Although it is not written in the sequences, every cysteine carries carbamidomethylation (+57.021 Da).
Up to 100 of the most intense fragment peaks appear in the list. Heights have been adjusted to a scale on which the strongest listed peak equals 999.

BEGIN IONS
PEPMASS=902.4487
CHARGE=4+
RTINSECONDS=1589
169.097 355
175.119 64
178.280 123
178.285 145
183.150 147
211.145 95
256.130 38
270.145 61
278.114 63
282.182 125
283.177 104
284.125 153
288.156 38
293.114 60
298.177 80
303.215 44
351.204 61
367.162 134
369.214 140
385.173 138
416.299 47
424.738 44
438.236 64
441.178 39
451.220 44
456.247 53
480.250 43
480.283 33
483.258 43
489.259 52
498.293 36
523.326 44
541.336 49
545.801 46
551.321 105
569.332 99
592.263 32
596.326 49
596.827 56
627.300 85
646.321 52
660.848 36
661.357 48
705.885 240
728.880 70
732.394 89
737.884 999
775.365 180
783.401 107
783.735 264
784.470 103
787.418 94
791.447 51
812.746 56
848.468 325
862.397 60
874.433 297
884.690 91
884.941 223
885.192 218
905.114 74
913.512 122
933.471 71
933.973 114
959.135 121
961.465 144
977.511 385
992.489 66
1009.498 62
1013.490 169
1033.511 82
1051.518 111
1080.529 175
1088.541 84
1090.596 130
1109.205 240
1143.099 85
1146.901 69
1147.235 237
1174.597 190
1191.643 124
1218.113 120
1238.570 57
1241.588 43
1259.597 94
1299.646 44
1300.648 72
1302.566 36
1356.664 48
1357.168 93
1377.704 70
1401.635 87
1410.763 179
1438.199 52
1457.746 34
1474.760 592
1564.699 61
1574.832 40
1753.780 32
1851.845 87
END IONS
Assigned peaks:
175.119 y1
303.215 y2
416.299 y3
791.447 y6
848.468 y7
424.738 y7++
977.511 y8
489.259 y8++
1090.596 y9
545.801 y9++
1191.643 y10
596.326 y10++
660.848 y11++
1377.704 y12
1474.760 y13
737.884 y13++
787.418 y14++
933.471 y16++
1033.511 y18++
1174.597 y21++
783.401 y21+++
1218.113 y22++
1299.646 y23++
1438.199 y25++
959.135 y25+++
1013.490 y26+++
1109.205 y29+++
1146.901 y30+++
884.690 y31++++
169.097 b2
282.182 b3
369.214 b4
456.247 b5
569.332 b6
732.394 b7
1009.498 b9
1259.597 b11
784.470 y7-CH4SO
913.512 y8-CH4SO
480.250 y8-H2O++
1410.763 y13-CH4SO
1457.746 y13-NH3
705.885 y13-CH4SO++
728.880 y13-H2O++
351.204 b4-H2O
438.236 b5-H2O
551.321 b6-H2O
1241.588 b11-H2O
541.336 a6
183.150 internal PI-CO
211.145 internal PI
270.145 internal ISS-H2O
278.114 internal YN
283.177 internal PGK
284.125 internal PGE
288.156 internal ISS
293.114 internal EY
298.177 internal PIS
385.173 internal PGET
441.178 internal YYN
451.220 internal SSLY
483.258 internal PGKAE
498.293 internal PISSL
627.300 internal PGETIE
646.321 internal PGKAEY
661.357 internal PISSLY
596.827 y10++ isotope
783.735 y21+++ isotope
884.941 y31++++ isotope
885.192 y31++++ 2nd isotope
933.973 y16++ isotope
1147.235 y30+++ isotope
Leading candidate: APISSLYYNYSPGKAEYEVPGETIEGEM[Oxidation]VLKR
Confidence: 0.99
PTMs: oxidation on M28; Elemental formula: C162H248N38O53S; Mass error: +1.6 ppm; Cleavages seen: 24 of 31; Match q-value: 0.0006; Observed mass: 3605.766 Da; Order not shown by the fragments: Y8-N9, P12-K14, A15-E16, Y17-E18, E27-V29

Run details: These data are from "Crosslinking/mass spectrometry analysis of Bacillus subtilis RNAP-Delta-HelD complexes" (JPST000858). Recorded for this sample: organism: Bacillus subtilis; material: purified RNA polymerase complex; genotype: RNAP from helD and rpoE (delta) deletion strain; treatment: delta and HelD added; extract: SEC-enriched crosslinked peptides; fraction: SEC fraction 5. Proteins were subjected to digestion with trypsin. MS instrument: Orbitrap Fusion Lumos.